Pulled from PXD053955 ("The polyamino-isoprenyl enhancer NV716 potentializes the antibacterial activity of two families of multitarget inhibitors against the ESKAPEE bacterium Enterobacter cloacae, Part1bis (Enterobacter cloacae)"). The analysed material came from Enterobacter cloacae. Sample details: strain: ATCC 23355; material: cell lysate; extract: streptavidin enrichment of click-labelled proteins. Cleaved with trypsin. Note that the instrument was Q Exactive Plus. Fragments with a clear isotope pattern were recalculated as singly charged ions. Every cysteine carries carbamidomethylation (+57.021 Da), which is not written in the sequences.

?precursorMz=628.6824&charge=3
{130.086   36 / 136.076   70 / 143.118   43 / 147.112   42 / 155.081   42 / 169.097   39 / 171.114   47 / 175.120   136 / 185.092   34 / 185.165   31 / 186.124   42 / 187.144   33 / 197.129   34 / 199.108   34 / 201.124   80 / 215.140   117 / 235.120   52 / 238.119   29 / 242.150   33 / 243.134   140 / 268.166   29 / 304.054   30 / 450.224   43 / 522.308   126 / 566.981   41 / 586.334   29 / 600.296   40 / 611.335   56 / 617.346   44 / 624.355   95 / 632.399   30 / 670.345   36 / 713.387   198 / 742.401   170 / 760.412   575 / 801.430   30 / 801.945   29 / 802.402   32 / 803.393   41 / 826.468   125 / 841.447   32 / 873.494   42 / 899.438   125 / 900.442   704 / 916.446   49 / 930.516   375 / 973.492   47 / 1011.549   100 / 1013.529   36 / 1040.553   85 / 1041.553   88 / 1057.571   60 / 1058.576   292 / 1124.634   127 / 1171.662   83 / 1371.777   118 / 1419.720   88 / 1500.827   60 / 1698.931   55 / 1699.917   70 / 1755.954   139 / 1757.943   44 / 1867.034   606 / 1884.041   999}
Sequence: KGPTESLIQGLHTSLFR
Conf.: firm
Modifications: none; Calculated mass: 1883.0265 Da; Precursor error: -0.6 ppm; Matched intensity: 61%; Cleavages seen: 13 of 16; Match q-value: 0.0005; Observed mass: 1883.025 Da
Annotated peaks: 143.118 -> internal GL-CO; 155.081 -> internal GP; 169.097 -> b2-NH3; 171.114 -> internal GL; 175.120 -> y1; 186.124 -> b2; 199.108 -> internal PT; 201.124 -> internal SL; 242.150 -> internal IQ; 522.308 -> y4; 566.981 -> y15^3; 586.334 -> y10^2; 600.296 -> b6; 713.387 -> b7; 742.401 -> y6-H2O; 760.412 -> y6; 801.430 -> y14^2; 801.945 -> y14^2 13C; 826.468 -> b8; 841.447 -> y15-NH3^2; 873.494 -> y7; 930.516 -> y8; 1011.549 -> b10; 1041.553 -> y9-NH3; 1058.576 -> y9; 1124.634 -> b11; 1171.662 -> y10; 1371.777 -> y12; 1500.827 -> y13; 1698.931 -> y15; 1699.917 -> y15 13C; 1755.954 -> y16; 1884.041 -> p